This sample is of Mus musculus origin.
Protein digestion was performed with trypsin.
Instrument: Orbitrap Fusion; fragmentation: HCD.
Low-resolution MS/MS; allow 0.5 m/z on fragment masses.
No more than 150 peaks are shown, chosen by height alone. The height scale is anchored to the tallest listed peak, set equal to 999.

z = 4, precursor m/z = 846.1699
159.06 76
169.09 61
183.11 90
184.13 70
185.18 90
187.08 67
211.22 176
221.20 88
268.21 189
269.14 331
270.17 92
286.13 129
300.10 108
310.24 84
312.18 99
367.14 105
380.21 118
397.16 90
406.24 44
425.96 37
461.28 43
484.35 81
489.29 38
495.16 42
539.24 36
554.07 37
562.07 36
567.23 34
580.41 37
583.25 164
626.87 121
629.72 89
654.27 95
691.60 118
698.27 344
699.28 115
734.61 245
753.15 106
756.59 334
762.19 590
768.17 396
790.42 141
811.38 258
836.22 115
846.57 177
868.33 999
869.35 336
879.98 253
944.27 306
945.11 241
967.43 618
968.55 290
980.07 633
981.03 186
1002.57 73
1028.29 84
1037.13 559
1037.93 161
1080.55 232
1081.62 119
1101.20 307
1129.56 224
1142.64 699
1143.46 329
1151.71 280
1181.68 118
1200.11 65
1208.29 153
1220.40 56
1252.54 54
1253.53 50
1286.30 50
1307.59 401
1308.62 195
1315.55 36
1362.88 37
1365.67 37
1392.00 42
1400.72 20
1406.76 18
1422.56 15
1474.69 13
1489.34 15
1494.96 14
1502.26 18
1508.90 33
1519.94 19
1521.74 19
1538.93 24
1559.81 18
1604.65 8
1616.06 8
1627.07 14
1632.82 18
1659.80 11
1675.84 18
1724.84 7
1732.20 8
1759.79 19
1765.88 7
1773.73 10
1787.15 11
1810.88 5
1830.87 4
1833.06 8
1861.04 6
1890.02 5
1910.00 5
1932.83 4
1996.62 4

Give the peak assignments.
- 269.14: y2
- 397.16: y3
- 583.25: y4
- 698.27: y5
- 811.38: y6
- 406.24: y6^2
- 868.33: y7
- 967.43: y8
- 484.35: y8^2
- 1080.55: y9
- 1181.68: y10
- 300.10: b2
- 1252.54: b10
- 626.87: b10^2
- 1365.67: b11
- 879.98: b15^2
- 944.27: b16^2
- 980.07: b17^2
- 1037.13: b18^2
- 691.60: b18^3
- 1101.20: b19^2
- 734.61: b19^3
- 1151.71: b20^2
- 768.17: b20^3
- 1208.29: b21^2
- 1286.30: b23^2
- 380.21: y3-NH3
- 539.24: b4-NH3
- 1142.64: b20-H2O^2
- 159.06: W immonium
- 699.28: y5 isotope
- 869.35: y7 isotope
- 968.55: y8 isotope
- 1081.62: y9 isotope
- 1253.53: b10 isotope

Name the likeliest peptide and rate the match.
1. LWQQHSITEEIGHAQEANQTLVGIDWQHL (99%)

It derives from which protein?
E3 ubiquitin-protein ligase UBR2 (Ubr2, Q6WKZ8), residues 1727 to 1755.

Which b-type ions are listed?
b2, b10, b11, b15, b16, b17, b18, b19, b20, b21 and b23.

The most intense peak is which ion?
The peak at m/z 868.33 comes from y7, that is, the last 7 residues (GIDWQHL), charge 1+.

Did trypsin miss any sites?
No.